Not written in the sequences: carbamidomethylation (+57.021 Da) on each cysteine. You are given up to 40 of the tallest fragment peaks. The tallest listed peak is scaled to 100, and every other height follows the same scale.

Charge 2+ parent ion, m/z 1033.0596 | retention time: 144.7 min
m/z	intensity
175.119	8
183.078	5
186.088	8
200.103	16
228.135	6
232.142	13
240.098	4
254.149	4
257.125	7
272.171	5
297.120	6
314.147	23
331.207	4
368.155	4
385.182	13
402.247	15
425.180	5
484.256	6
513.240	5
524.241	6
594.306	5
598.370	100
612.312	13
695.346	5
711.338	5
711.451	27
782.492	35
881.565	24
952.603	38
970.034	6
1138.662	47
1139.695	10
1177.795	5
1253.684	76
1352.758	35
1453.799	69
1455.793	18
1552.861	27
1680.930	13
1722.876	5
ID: AQGQQVTVDGEAVALPVAVGR (confidence 99%)
Elemental formula: C88H149N27O30
Precursor mass error: +4.0 ppm
Explained intensity: 89%
Backbone bonds with an ion: 17 of 20
Taxon: Homo sapiens
Precursor neutral mass: 2064.105 Da
Order taken from the database: A1-Q2, G10-E11, P16-V17
Annotated peaks: 175.119 is y1 | 232.142 is y2 | 331.207 is y3 | 402.247 is y4 | 598.370 is y6 | 711.451 is y7 | 782.492 is y8 | 881.565 is y9 | 952.603 is y10 | 1138.662 is y12 | 1253.684 is y13 | 1352.758 is y14 | 1453.799 is y15 | 1552.861 is y16 | 1680.930 is y17 | 200.103 is b2 | 257.125 is b3 | 385.182 is b4 | 513.240 is b5 | 612.312 is b6 | 183.078 is b2-NH3 | 240.098 is b3-NH3 | 368.155 is b4-NH3 | 594.306 is b6-H2O | 695.346 is b7-H2O | 186.088 is QG internal | 228.135 is QV internal | 314.147 is QGQ internal

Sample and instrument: Taxonomy: Homo sapiens. The experiment used HCD for fragmentation.